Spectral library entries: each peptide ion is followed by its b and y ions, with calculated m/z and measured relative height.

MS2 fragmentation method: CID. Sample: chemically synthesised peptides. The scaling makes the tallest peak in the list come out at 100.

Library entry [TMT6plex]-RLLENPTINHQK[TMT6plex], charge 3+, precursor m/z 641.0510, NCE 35
306.723 ... 2 "b3++"
321.200 ... 29 "y3++"
371.245 ... 21 "b4++"
376.276 ... 74 "y1+"
378.222 ... 21 "y4++"
386.271 ... 7 "b1+"
428.266 ... 24 "b5++"
434.764 ... 5 "y5++"
476.793 ... 22 "b6++"
485.288 ... 7 "y6++"
499.355 ... 2 "b2+"
504.334 ... 100 "y2+"
527.316 ... 81 "b7++"
533.814 ... 19 "y7++"
583.858 ... 71 "b8++"
590.835 ... 36 "y8++"
612.439 ... 10 "b3+"
640.880 ... 2 "b9++"
655.357 ... 2 "y9++"
709.409 ... 66 "b10++"
711.899 ... 3 "y10++"
741.482 ... 29 "b4+"
755.436 ... 72 "y4+"
768.441 ... 14 "y11++"
773.439 ... 57 "b11++"
855.525 ... 26 "b5+"
868.520 ... 17 "y5+"
952.578 ... 2 "b6+"
969.568 ... 3 "y6+"
1053.625 ... 12 "b7+"
1066.621 ... 5 "y7+"
1166.709 ... 19 "b8+"
1180.664 ... 3 "y8+"
1280.752 ... 17 "b9+"

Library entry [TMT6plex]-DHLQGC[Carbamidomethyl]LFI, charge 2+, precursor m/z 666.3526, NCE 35
279.170 ... 3 "y2+"
345.197 ... 1 "b1+"
362.203 ... 3 "b4++"
390.714 ... 4 "b5++"
392.254 ... 2 "y3+"
470.729 ... 34 "b6++"
482.256 ... 37 "b2+"
527.271 ... 100 "b7++"
595.340 ... 7 "b3+"
609.307 ... 2 "y5+"
723.399 ... 10 "b4+"
737.365 ... 2 "y6+"
780.420 ... 2 "b5+"
850.449 ... 2 "y7+"
940.451 ... 3 "b6+"
1053.535 ... 2 "b7+"

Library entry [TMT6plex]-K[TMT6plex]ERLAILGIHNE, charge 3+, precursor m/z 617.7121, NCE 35
262.103 ... 3 "y2+"
399.162 ... 6 "y3+"
433.740 ... 1 "y8++"
436.790 ... 2 "b3++"
490.282 ... 4 "y9++"
528.850 ... 2 "b5++"
569.268 ... 67 "y5+"
585.392 ... 13 "b6++"
587.428 ... 3 "b1+"
641.934 ... 5 "b7++"
670.445 ... 23 "b8++"
682.352 ... 2 "y6+"
716.471 ... 3 "b2+"
726.987 ... 100 "b9++"
795.436 ... 16 "y7+"
979.557 ... 1 "y9+"

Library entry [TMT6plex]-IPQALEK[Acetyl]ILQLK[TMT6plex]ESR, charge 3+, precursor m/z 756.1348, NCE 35
262.151 ... 3 "y2+"
343.254 ... 13 "b1+"
526.321 ... 2 "b7++"
568.366 ... 1 "b3+"
582.863 ... 2 "b8++"
639.403 ... 2 "b4+"
693.438 ... 8 "y9++"
748.451 ... 2 "y4+"
814.501 ... 3 "y11++"
850.019 ... 3 "y12++"
861.536 ... 1 "y5+"
881.529 ... 2 "b6+"
914.049 ... 3 "y13++"
962.575 ... 100 "y14++"
989.594 ... 3 "y6+"
1003.127 ... 6 "b13++"
1046.643 ... 3 "b14++"
1051.635 ... 3 "b7+"
1102.678 ... 3 "y7+"
1215.762 ... 2 "y8+"

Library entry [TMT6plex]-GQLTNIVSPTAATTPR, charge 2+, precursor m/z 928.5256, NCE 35
272.172 ... 2 "y2+"
287.192 ... 7 "b1+"
373.219 ... 2 "y3+"
407.725 ... 1 "y8++"
415.250 ... 35 "b2+"
474.267 ... 5 "y4+"
500.775 ... 18 "y10++"
528.334 ... 29 "b3+"
545.304 ... 10 "y5+"
616.341 ... 5 "y6+"
629.382 ... 23 "b4+"
664.862 ... 3 "y13++"
717.389 ... 7 "y7+"
721.404 ... 10 "y14++"
743.425 ... 79 "b5+"
785.433 ... 2 "y15++"
814.442 ... 66 "y8+"
856.509 ... 85 "b6+"
901.474 ... 100 "y9+"
955.577 ... 75 "b7+"
1000.542 ... 85 "y10+"
1042.609 ... 58 "b8+"
1113.626 ... 27 "y11+"
1227.669 ... 40 "y12+"
1240.710 ... 7 "b10+"
1311.747 ... 9 "b11+"
1328.717 ... 48 "y13+"
1382.784 ... 10 "b12+"
1441.801 ... 24 "y14+"
1483.832 ... 5 "b13+"
1569.859 ... 6 "y15+"
1584.879 ... 4 "b14+"
1681.932 ... 4 "b15+"